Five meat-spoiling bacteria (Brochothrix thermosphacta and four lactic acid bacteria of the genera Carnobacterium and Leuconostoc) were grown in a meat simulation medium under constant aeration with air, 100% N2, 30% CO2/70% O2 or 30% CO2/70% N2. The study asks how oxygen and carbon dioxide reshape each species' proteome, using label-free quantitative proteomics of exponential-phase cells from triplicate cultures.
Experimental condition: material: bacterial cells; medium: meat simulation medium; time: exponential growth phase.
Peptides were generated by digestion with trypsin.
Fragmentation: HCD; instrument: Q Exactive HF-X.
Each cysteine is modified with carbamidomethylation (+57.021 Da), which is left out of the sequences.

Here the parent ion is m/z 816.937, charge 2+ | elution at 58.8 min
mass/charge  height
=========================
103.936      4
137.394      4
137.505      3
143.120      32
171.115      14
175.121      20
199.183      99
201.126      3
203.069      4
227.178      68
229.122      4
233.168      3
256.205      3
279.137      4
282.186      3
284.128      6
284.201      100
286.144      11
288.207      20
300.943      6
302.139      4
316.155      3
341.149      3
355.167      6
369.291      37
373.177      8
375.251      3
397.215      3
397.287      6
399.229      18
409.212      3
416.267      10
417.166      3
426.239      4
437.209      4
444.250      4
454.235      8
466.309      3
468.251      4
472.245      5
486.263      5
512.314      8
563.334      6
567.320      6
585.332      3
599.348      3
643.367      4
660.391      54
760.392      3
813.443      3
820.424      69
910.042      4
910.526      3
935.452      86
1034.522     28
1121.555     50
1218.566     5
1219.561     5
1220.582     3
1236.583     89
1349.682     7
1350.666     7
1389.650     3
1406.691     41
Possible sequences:
  LLGIDSVDCPFQLR 99%
Modifications: only the fixed ones; Calculated monoisotopic mass: 1631.8341 Da; Matched intensity: 89%; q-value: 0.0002; Protein's organism: Carnobacterium maltaromaticum; Order taken from the database: none
Fragment assignments:
175.121,y_1
288.207,y_2
416.267,y_3
563.334,y_4
660.391,y_5
820.424,y_6
935.452,y_7
1034.522,y_8
1121.555,y_9
1236.583,y_10
1406.691,y_12
760.392,y_13++
227.178,b_2
284.201,b_3
397.287,b_4
512.314,b_5
599.348,b_6
813.443,b_8
643.367,y_5-NH3
1218.566,y_10-H2O
1219.561,y_10-NH3
199.183,a_2
256.205,a_3
369.291,a_4
143.120,LG-CO internal
171.115,LG internal
201.126,ID-CO internal
203.069,DS internal
229.122,ID internal
284.128,DSV-H2O internal
286.144,GID internal
302.139,DSV internal
316.155,IDS internal
373.177,GIDS internal
399.229,LGID internal
417.166,DSVD internal